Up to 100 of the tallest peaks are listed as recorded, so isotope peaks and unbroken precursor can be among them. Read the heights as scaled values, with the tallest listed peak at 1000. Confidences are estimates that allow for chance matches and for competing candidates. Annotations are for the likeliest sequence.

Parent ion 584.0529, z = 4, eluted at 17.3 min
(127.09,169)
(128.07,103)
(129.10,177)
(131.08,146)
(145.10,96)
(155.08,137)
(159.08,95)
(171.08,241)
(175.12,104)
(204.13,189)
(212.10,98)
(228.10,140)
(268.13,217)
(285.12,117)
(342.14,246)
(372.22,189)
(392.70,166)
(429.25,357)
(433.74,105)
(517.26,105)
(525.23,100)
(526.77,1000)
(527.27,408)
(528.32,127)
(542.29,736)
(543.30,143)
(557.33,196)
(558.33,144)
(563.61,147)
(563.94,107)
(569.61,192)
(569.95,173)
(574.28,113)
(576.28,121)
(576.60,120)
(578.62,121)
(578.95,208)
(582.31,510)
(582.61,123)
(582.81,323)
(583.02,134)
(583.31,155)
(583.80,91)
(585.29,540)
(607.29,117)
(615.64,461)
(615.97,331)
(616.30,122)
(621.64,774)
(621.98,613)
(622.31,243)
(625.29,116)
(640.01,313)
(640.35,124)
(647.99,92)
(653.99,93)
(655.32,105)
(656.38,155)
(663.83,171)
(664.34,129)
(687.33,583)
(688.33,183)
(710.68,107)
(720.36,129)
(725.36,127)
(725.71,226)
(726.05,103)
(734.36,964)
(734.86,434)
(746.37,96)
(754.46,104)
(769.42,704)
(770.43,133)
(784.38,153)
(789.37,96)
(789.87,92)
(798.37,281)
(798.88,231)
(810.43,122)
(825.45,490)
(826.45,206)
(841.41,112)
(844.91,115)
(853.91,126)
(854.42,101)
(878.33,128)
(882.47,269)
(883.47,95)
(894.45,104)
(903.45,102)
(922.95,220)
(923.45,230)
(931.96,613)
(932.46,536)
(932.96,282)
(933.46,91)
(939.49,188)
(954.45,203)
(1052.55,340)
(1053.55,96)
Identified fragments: 204.13 (y2 +GK) | 372.22 (y4 +PA) | 429.25 (y5 +G) | 528.32 (y6 +V) | 656.38 (y8 +GA) | 769.42 (y9 +P(ox)) | 433.74 (y10++ +P) | 810.43 (y18++) | 640.01 (y21+++ +P(ox)GK) | 1052.55 (y23++ +GE) | 526.77 (y23++++) | 725.71 (y24+++ +A) | 159.08 (b2 +GT) | 734.36 (b16++) | 578.95 (b19+++ +PP(ox)G) | 903.45 (b20++ +A) | 710.68 (b24+++) | 129.10 (y1-H2O) | 212.10 (b3-H2O) | 725.36 (b16-H2O++) | 894.45 (b20-H2O++) | 131.08 (a2) | 268.13 (int(P(ox)GP)) | 640.35 (y21+++ 13C) | 726.05 (y24+++ 13C) | 734.86 (b16++ 13C) | 770.43 (y9 13C)
Candidate sequences:
1) GTAGEP(ox)GKAGERGLP(ox)GPP(ox)GAVGPAGK [40%]
2) GTAGEPGKAGERGLP(ox)GP(ox)P(ox)GAVGPAGK [30%]
The fragments leave the site open.

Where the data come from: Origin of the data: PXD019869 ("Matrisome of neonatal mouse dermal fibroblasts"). Organism(s): Mus musculus. Sample conditions: material: extracellular matrix deposited by neonatal dermal fibroblasts; genotype: wild type; extract: decellularized matrix, urea solubilized, deglycosylated, Lys-C/trypsin digest. Cleavage enzyme: trypsin. Acquisition instrument: LTQ Orbitrap Velos.